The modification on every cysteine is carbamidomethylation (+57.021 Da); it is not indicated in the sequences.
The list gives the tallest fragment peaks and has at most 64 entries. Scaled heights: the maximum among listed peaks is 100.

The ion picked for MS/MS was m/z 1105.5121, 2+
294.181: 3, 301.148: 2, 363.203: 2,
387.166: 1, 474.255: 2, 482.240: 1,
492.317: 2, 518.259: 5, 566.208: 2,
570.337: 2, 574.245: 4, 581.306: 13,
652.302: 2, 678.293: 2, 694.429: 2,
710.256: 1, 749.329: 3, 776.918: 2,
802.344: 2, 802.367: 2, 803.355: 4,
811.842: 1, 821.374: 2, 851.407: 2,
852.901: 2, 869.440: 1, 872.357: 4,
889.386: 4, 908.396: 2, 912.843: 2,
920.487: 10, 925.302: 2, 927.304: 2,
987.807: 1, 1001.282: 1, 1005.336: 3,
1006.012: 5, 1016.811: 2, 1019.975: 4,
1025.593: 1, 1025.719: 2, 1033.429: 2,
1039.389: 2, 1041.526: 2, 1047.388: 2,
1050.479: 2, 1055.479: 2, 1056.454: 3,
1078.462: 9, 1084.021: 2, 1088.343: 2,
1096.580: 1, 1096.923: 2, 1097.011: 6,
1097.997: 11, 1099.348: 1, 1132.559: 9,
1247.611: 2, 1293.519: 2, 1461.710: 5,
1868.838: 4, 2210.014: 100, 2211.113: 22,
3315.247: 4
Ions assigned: y2 (294.18); y4 (581.31); y7 (920.49); y9 (1132.56); y13 (1461.71); b5 (518.26); b6 (678.29); b7 (749.33); b11 (1078.46); b4-H2O (387.17); b8-H2O (802.37); b9-H2O (889.39); prec-NH3 2+ (1097.01); prec (2210.01)
Shortlist:
- TATMLCAASGNPDPEITWFK (0.90)
PTMs: only the fixed ones
Chemical formula: C97H148N24O31S2
Mass error: -3.9 ppm
Intensity explained: 56%
Backbone bonds with an ion: 7 of 19
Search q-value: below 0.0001
Precursor neutral mass: 2209.010 Da
Residues the ladder does not order: T1-L5, A8-N11, P12-D13, P14-I16, T17-W18, F19-K20

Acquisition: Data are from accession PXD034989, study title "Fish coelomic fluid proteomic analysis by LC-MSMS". Digestion: trypsin. The mass spectrometer was timsTOF Pro.